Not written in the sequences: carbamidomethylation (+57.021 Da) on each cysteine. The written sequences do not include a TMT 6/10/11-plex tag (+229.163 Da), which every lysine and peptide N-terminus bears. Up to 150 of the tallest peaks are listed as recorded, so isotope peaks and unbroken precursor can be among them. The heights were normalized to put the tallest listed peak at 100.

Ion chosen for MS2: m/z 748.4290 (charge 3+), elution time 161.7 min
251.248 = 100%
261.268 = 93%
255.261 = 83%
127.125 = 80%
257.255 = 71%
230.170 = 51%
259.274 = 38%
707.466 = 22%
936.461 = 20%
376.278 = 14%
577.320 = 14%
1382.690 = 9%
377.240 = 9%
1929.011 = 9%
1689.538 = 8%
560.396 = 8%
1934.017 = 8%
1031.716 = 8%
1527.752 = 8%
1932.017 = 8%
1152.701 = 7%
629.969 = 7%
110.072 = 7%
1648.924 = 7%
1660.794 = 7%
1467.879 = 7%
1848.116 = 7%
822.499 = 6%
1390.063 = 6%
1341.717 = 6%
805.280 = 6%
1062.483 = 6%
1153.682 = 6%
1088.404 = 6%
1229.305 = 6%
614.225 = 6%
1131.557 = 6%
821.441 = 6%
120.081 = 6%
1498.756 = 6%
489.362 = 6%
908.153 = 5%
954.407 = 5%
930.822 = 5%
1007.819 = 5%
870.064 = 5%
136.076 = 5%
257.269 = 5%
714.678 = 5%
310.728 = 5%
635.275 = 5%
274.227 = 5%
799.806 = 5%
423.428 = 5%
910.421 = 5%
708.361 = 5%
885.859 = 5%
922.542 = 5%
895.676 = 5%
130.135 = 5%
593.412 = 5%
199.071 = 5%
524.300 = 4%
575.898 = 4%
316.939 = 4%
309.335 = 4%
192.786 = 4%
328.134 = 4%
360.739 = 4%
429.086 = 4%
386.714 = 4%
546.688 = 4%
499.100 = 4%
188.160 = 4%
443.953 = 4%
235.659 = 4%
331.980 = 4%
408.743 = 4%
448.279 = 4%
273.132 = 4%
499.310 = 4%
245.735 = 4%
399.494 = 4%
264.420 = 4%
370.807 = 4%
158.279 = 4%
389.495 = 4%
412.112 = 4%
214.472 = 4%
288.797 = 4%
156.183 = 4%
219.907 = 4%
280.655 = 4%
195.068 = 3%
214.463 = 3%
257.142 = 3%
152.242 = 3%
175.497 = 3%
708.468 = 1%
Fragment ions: 376.278 y(1), 489.362 y(2), 560.396 y(3), 707.466 y(4), 822.499 y(5), 377.240 b(1), 448.279 b(2), 577.320 b(3), 708.361 b(4), 821.441 b(5), 936.461 b(6), 120.081 imm F, 230.170 tag ion, 127.125 tag reporter, 130.135 tag reporter, 708.468 y(4) 13C
Suggested sequence: FAEMIDKQDFALK
How sure: 90%
Could also be: -
Modifications: only the fixed ones | Calculated monoisotopic mass: 2242.2640 Da | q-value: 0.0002 | Observed mass: 2242.265 Da | Residues whose order the peaks leave open: K7-Q8

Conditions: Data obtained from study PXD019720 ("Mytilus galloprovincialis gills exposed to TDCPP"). Biological source: Mytilus galloprovincialis. Cleavage enzyme: trypsin. The instrument was LTQ Orbitrap Elite.